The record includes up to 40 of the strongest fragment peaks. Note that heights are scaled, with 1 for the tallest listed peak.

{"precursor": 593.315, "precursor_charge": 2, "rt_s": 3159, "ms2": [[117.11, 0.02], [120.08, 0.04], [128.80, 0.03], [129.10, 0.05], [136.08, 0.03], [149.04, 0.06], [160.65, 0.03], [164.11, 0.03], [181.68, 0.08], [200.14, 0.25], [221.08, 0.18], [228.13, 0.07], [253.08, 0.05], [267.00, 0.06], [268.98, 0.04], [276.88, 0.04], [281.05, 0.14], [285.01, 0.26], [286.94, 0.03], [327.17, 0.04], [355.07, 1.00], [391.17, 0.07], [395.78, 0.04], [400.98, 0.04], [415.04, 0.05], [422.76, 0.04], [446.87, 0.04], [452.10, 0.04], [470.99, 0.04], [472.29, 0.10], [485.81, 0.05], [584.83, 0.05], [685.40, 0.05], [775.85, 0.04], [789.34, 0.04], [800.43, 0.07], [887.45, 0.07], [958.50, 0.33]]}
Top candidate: NIASDNVPLSR
How sure: 99%
Modifications: none
Chemical formula: C49H84N16O18
Theoretical neutral mass: 1184.6149 Da
Order not shown by the fragments: N1-I2, N6-V7, P8-R11
Peak annotations:
mz,ion
472.29,y4
685.40,y6
800.43,y7
887.45,y8
958.50,y9
228.13,b2
200.14,a2

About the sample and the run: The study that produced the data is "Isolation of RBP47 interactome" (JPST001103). Sample source (organism): Arabidopsis thaliana. Conditions of this sample: material: leaf; extract: anti-GFP immunoprecipitate, on-bead tryptic digest. The sample was digested using trypsin. Instrument of acquisition: LTQ Orbitrap.